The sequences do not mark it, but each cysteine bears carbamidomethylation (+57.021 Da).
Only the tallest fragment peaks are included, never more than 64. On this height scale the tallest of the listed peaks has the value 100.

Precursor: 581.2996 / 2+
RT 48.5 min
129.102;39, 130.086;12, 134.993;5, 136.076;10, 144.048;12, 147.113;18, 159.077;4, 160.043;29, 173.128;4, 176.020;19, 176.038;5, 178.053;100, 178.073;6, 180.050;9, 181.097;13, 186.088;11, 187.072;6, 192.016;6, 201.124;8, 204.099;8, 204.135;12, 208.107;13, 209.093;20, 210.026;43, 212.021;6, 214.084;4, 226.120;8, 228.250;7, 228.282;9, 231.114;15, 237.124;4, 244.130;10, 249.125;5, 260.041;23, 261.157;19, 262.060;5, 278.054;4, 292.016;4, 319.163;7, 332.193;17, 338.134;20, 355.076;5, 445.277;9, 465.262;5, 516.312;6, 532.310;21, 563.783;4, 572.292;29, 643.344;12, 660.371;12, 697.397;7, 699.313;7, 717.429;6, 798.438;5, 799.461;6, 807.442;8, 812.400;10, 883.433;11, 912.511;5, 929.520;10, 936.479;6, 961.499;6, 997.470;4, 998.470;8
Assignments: 129.102 y1-H2O; 572.292 precursor-H2O²⁺; 532.310 y5; 209.093 b2-NH3; 338.134 b3-NH3; 261.157 y2; 147.113 y1; 332.193 y3; 208.107 b2-H2O; 643.344 y6-NH3; 130.086 y1-NH3; 660.371 y6; 883.433 b8-H2O; 812.400 b7-H2O; 244.130 y2-NH3; 445.277 y4; 226.120 b2; 998.470 b9-NH3; 807.442 y7; 699.313 b6-H2O; 936.479 y8; 997.470 b9-H2O
Plausible peptides:
1. QPEFQSLANK - 99%
Bond coverage: 8 of 9
Order taken from the database: Q1-P2

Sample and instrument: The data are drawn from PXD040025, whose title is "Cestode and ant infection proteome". Sample source (organism): Temnothorax nylanderi. The study asks how the cestode Anomotaenia brevis changes its ant intermediate host Temnothorax nylanderi, which lives longer and changes behaviour and colour when infected. Haemolymph proteomes of infected ants and uninfected ants were compared to find parasite-secreted proteins and shifts in host proteins. Proteolysis: trypsin. How were the spectra acquired? On Q Exactive HF, using HCD.